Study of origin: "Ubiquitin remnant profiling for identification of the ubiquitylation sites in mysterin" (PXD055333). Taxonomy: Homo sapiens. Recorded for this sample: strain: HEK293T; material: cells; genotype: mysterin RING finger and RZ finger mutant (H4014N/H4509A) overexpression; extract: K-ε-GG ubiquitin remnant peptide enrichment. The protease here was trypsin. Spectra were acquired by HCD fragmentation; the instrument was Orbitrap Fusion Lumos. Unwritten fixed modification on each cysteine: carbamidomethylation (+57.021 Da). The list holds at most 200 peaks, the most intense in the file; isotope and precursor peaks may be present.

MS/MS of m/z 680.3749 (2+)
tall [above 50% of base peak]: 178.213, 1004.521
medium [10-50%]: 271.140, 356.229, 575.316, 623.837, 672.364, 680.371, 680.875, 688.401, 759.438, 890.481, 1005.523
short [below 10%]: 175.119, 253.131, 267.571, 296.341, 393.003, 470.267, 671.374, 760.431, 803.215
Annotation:
mz,ion
175.119,y1
575.316,y5
688.401,y6
759.438,y7
890.481,y8
1004.521,y9
623.837,y10 2+
356.229,b2
470.267,b3
671.374,precursor-H2O 2+
680.371,precursor 2+
680.875,precursor 2+ isotope
1005.523,y9 isotope
Possible identities: {"LK[GG]NMALSIAER": 0.99}
Modifications: a diglycine remnant of ubiquitin on K2; Molecular formula: C57H102N18O18S; Share of listed intensity explained: 62%; Bonds covered: 7 of 10; Taxon: Homo sapiens; Measured neutral mass: 1358.735 Da; Order taken from the database: S7-E10